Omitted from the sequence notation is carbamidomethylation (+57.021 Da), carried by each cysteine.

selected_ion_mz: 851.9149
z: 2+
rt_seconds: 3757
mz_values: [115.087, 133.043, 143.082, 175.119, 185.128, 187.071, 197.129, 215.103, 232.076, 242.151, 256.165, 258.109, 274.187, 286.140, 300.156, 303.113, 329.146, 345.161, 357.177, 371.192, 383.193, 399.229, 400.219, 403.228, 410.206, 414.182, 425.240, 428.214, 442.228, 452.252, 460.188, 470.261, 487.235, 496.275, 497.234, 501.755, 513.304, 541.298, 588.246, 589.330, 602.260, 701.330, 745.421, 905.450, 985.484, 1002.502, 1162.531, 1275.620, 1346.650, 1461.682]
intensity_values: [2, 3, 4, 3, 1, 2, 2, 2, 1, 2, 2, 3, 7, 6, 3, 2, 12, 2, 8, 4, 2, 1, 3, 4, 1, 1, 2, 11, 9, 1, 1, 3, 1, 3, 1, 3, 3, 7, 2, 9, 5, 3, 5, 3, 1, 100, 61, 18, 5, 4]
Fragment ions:
175.119 y1 +R
274.187 y2 +V
403.228 y3 +E
589.330 y5 +SV
745.421 y7 +GV
905.450 y8 +C
1002.502 y9 +P
501.755 y9++
1162.531 y10 +C
1275.620 y11 +L
1346.650 y12 +A
1461.682 y13 +D
143.082 b2 +AA
242.151 b3 +V
357.177 b4 +D
428.214 b5 +A
541.298 b6 +L
701.330 b7 +C
985.484 y9-NH3
410.206 b5-H2O
115.087 a2
400.219 a5
513.304 a6
185.128 AL internal
187.071 DA internal
215.103 VD internal
286.140 AVD internal
300.156 DAL internal
345.161 ALC internal
414.182 PCGV internal
460.188 DALC internal
133.043 C(cam) immonium
Peptide call: AAVDALCPCGVSVEVR
Estimated probability: 99%
Lower-ranked matches: none found
Matched intensity: 84%; Bond coverage: 12 of 15; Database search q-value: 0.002; Protein match: Cytosol aminopeptidase (loopin-1, Q7K2S9); Protein positions: 226-241; Order not fixed by the main ion series: G10-V11, S12-V13

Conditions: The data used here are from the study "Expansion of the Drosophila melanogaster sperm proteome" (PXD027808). Taxon: Drosophila melanogaster. Conditions of this sample: strain: w1118; material: sperm from seminal vesicles; time: 7 days old; medium: cornmeal medium. The proteins were cleaved with trypsin. These spectra were measured on Q Exactive.